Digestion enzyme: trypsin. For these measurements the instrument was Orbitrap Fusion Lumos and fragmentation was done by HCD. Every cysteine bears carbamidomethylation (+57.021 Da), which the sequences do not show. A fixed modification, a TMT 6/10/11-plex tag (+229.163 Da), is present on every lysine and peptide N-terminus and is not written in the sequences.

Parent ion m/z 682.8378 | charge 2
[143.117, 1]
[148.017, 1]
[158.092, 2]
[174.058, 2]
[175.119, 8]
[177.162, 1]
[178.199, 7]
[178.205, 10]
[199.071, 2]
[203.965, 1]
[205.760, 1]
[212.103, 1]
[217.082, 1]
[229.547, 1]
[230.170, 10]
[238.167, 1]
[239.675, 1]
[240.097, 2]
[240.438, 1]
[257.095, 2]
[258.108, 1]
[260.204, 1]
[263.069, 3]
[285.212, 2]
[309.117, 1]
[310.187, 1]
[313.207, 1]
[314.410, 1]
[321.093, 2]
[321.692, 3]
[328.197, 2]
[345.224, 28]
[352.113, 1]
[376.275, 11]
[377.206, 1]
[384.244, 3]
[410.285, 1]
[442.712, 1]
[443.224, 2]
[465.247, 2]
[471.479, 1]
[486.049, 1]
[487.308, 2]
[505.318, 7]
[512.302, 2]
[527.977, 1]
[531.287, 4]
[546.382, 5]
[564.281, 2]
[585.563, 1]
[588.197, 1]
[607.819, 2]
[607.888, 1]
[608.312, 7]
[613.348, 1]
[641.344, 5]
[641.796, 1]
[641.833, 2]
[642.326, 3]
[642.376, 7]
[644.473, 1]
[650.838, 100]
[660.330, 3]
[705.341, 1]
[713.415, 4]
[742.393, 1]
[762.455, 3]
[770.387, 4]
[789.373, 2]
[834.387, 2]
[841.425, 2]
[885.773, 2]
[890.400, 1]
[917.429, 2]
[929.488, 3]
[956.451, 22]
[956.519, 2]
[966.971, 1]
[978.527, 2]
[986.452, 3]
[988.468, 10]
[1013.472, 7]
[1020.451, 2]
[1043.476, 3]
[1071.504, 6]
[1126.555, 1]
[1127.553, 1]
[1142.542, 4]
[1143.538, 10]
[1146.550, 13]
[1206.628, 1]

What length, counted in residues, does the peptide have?
Residue count: 10.

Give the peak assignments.
158.092 [y1-NH3], 175.119 [y1], 230.170 [intact tag], 328.197 [y3-NH3], 345.224 [y3], 377.206 [b1], 384.244 [b2-CH4SO], 443.224 [y4-NH3], 512.302 [b3-CH4SO], 531.287 [y5], 641.344 [b4-CH4SO], 642.326 [y6-H2O], 650.838 [parent-CH4SO^2], 660.330 [y6], 705.341 [b4], 770.387 [b5-CH4SO], 789.373 [y7], 834.387 [b5], 841.425 [b6-CH4SO], 917.429 [y8], 956.451 [b7-CH4SO], 988.468 [y9], 1013.472 [b8-CH4SO], 1020.451 [b7], 1126.555 [b9-CH4SO], 1127.553 [b9-CH4SO+i]

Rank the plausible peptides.
M(+15.99)AQEEADGIR
Confidence: high
Not ruled out: none close

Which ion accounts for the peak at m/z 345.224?
The identity of the m/z 345.224 peak is y3: the last 3 residues (GIR), charge 1+.

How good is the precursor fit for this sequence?
Referenced to the computed m/z of 682.8375, the error is +0.4 ppm.

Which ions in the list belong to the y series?
y1, y3, y5, y6, y7, y8 and y9.